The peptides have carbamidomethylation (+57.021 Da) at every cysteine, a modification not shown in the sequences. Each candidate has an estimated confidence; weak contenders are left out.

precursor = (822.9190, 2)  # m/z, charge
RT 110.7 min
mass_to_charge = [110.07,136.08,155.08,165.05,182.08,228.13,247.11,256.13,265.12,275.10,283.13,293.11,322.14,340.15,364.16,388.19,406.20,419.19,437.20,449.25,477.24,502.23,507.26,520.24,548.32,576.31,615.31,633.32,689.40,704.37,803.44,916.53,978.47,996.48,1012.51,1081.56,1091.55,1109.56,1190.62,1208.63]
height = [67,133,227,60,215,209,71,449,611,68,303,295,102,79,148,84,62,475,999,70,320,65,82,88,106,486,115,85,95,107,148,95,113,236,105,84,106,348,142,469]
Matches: {"EYLNLPEHIVPGTY": "firm, 99%"}
Formula: C77H113N17O23
Precursor error: +2.4 ppm
Intensity explained: 90%
Cleavages seen: 10 of 13
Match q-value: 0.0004
Precursor neutral mass: 1643.823 Da
Specificity: one end was not made by the enzyme
Order not shown by the fragments: E1-Y2, P6-H8
Explained peaks: 437.20 y4; 265.12 a2; 576.31 internal PEHIV; 419.19 y4-H2O; 1208.63 b10; 256.13 internal PGT; 1109.56 b9; 477.24 internal LPEH; 283.13 y2; 293.11 b2; 996.48 b8; 155.08 internal PG; 182.08 y1; 228.13 internal LN; 364.16 internal PEH; 1190.62 b10-H2O; 136.08 imm(Y); 615.31 b5-H2O; 978.47 b8-H2O; 1091.55 b9-H2O; 1012.51 y9; 322.14 y3-H2O; 520.24 b4; 633.32 b5; 388.19 b3-H2O; 1081.56 a9; 340.15 y3; 275.10 b2-H2O; 110.07 imm(H); 502.23 b4-H2O; 406.20 b3

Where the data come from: Proteolysis: trypsin. Fragment ions were generated by HCD.